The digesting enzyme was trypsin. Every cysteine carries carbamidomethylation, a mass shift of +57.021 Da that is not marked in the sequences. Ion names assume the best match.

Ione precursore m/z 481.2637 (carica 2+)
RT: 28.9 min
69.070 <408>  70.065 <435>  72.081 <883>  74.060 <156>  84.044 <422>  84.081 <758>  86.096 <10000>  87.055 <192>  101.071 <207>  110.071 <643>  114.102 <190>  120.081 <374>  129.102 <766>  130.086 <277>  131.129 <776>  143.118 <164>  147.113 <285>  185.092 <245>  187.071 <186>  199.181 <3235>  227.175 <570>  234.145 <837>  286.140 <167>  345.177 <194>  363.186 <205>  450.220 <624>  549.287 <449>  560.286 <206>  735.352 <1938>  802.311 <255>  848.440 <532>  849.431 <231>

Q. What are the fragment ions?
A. y1 +K = 147.113 | y2 +S = 234.145 | y3 +E = 363.186 | y4 +S = 450.220 | y5 +V = 549.287 | y7 +GE = 735.352 | y8 +L = 848.440 | b2 +IL = 227.175 | y1-H2O = 129.102 | y1-NH3 = 130.086 | y3-H2O = 345.177 | a2 = 199.181 | internal-GE = 187.071 | internal-GEV = 286.140 | imm(V) = 72.081 | imm(E-H2O) = 84.044 | imm(K-NH3) = 84.081 | imm(L/I) = 86.096

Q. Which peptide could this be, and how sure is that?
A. ILGEVSESK
ID confidence: confident
Could also be: nothing close

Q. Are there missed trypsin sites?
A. No missed sites.